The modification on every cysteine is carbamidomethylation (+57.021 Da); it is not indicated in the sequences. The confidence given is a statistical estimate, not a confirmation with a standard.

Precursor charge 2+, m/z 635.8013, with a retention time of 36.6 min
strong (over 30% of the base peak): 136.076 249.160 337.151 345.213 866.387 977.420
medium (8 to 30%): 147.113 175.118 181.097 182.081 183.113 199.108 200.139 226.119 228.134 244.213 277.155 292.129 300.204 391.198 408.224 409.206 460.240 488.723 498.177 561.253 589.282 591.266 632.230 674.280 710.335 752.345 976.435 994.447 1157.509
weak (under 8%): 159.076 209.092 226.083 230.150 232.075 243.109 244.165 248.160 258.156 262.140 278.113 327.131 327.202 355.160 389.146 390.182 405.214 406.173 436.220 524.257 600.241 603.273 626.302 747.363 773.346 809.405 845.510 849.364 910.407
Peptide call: IYQNYEDPTK [very high]
Chemical formula: C57H83N13O20 | Calculated monoisotopic mass: 1269.5877 Da | Precursor error: +0.2 ppm | Bonds covered: 9 of 9 | Neutral mass: 1269.588 Da
Fragment annotation: 136.076 Imm-Y | 345.213 y3 | 249.160 a2 | 866.387 y7 | 977.420 y8-NH3 | 994.447 y8 | 147.113 y1 | 460.240 y4 | 1157.509 y9 | 752.345 y6 | 277.155 b2 | 589.282 y5 | 292.129 int(YQ) | 181.097 int(PT-H2O) | 976.435 y8-H2O | 488.723 y8-H2O++ | 199.108 int(PT) | 248.160 y2 | 243.109 int(QN) | 327.202 y3-H2O | 849.364 y7-NH3 | 278.113 int(NY) | 406.173 int(YQN) | 230.150 y2-H2O | 405.214 b3

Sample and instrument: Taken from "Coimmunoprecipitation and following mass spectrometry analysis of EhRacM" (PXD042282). Sampled organism(s): Entamoeba histolytica HM-1:IMSS. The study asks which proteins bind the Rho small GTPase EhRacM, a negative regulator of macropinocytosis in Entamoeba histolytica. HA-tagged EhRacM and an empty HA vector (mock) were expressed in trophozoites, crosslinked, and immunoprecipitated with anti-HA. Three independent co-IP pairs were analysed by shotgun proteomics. Sample conditions: strain: HM-1:IMSS; material: trophozoites; genotype: empty vector (pEhEx-HA mock); treatment: DSP crosslinking; medium: BIS medium; extract: anti-HA co-immunoprecipitation eluate. Digested with trypsin. Instrument: Orbitrap Fusion Lumos.